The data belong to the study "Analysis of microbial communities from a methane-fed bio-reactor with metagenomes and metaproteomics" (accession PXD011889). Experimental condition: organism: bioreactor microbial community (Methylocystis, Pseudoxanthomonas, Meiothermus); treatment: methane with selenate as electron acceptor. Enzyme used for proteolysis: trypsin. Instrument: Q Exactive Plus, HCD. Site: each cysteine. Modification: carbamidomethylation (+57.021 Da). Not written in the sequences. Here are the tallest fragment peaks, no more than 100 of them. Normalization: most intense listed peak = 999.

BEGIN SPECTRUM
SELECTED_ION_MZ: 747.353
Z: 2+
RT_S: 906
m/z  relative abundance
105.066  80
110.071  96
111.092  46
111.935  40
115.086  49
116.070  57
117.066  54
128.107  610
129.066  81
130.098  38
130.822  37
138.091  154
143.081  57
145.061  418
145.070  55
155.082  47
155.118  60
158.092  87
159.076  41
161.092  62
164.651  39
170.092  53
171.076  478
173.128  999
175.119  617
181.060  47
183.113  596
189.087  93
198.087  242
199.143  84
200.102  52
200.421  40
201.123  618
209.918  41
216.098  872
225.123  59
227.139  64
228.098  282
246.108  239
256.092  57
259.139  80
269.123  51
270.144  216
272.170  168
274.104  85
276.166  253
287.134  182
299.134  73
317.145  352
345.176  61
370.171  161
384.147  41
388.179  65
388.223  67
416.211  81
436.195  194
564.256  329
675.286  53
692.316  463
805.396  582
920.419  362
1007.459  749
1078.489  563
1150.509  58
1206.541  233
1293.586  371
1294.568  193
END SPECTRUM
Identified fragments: 115.086 -> AA-CO internal, 117.066 -> SG-CO internal, 129.066 -> GA internal, 143.081 -> AA internal, 145.061 -> SG internal, 158.092 -> y1-NH3, 159.076 -> AS internal, 161.092 -> TS-CO internal, 171.076 -> TS-H2O internal, 173.128 -> a2, 175.119 -> y1, 183.113 -> b2-H2O, 189.087 -> TS internal, 198.087 -> SGA-H2O internal, 200.102 -> GAA internal, 201.123 -> b2, 216.098 -> SGA internal, 228.098 -> TSG-H2O internal, 246.108 -> TSG internal, 256.092 -> ASD-H2O internal, 259.139 -> y2-NH3, 270.144 -> b3-H2O, 274.104 -> ASD internal, 276.166 -> y2, 287.134 -> SGAA internal, 317.145 -> TSGA internal, 345.176 -> b4, 416.211 -> b5, 436.195 -> y3, 564.256 -> y4, 675.286 -> y5-NH3, 692.316 -> y5, 805.396 -> y6, 920.419 -> y7, 1007.459 -> y8, 1078.489 -> y9, 1206.541 -> y11, 1293.586 -> y12
Likeliest peptide: VTSGAASDIQQCTR - 99%
PTMs: only the fixed ones | Explained intensity: 81% | Bond coverage: 12 of 13 | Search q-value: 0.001 | Observed mass: 1492.691 Da